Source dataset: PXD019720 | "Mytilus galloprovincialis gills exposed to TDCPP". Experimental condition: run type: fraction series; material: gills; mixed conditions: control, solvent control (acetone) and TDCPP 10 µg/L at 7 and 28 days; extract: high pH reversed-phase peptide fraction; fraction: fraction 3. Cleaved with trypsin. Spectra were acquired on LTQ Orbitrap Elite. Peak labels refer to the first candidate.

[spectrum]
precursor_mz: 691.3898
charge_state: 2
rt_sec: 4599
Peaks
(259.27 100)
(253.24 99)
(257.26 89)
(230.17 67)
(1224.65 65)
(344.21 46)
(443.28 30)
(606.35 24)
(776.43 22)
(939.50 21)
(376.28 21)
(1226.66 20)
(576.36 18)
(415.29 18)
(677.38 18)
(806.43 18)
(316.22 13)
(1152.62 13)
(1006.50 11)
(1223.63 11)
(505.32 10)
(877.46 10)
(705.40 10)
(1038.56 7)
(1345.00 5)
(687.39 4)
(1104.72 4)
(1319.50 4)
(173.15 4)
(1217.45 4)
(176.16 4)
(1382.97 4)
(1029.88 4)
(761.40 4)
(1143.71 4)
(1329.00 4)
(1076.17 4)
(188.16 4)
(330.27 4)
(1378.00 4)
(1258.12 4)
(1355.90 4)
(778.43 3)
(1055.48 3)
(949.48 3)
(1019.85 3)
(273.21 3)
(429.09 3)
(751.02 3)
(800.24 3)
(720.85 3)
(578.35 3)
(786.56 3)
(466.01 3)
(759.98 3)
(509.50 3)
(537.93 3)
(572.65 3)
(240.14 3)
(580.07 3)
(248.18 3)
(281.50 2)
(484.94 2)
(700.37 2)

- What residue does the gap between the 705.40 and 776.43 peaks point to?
  The spacing comes out at 71.03. That corresponds to alanine (A), residue mass 71.04.

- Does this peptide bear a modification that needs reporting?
  Yep: a TMT 6/10/11-plex tag on the N-terminus and a TMT 6/10/11-plex tag on K8.

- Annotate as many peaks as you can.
  376.28 -> y_1 +K(tmt) | 505.32 -> y_2 +E | 576.36 -> y_3 +A | 705.40 -> y_4 +E | 776.43 -> y_5 +A | 939.50 -> y_6 +Y | 1038.56 -> y_7 +V | 344.21 -> b_1 +(tmt)-N | 443.28 -> b_2 +V | 606.35 -> b_3 +Y | 677.38 -> b_4 +A | 806.43 -> b_5 +E | 877.46 -> b_6 +A | 1006.50 -> b_7 +E | 687.39 -> y_4-18 | 316.22 -> a_1 | 415.29 -> a_2 | 578.35 -> a_3 | 778.43 -> a_5 | 230.17 -> intact tag

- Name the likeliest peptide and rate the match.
  (tmt)-NVYAEAEK(tmt) (99%)